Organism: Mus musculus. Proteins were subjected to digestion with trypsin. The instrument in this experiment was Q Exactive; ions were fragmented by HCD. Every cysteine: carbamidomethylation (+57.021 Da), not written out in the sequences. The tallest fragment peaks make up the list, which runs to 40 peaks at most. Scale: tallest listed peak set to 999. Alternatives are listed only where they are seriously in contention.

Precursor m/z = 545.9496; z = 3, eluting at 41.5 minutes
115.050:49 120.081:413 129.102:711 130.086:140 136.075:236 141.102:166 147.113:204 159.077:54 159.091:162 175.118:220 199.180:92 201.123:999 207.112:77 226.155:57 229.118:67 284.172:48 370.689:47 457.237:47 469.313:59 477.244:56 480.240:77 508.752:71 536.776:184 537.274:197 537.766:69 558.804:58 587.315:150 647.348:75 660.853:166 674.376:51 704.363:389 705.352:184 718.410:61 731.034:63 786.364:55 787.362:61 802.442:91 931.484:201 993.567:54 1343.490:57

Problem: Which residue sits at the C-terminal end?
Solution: Arginine (R)

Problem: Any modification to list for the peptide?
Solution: Yes. Present: a diglycine remnant of ubiquitin on K5.

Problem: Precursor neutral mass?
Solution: Subtract 1.00728 from the m/z and multiply the result by 3: 1634.827 Da.

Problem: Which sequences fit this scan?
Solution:
* DLSFK[GG]EQELKER (confidence 0.99)

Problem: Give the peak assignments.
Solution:
175.118: y1 +R
674.376: y5
802.442: y6 +Q
931.484: y7 +E
587.315: y8^2+ +K[GG]
660.853: y9^2+ +F
704.363: y10^2+ +S
229.118: b2 +DL
705.352: b5 +SFK[GG]
457.237: y7-H2O^2+
201.123: a2
477.244: internal-SFK[GG]
120.081: F immonium

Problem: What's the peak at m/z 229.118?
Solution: m/z 229.118 is due to b2, that is, the first 2 residues (DL), charge 1+.

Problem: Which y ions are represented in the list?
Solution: y1, y5, y6, y7, y8, y9 and y10.

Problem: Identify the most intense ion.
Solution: The ion a2 accounts for m/z 201.123: the first 2 residues (DL), charge 1+, minus CO.

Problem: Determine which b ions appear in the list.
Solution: b2 and b5.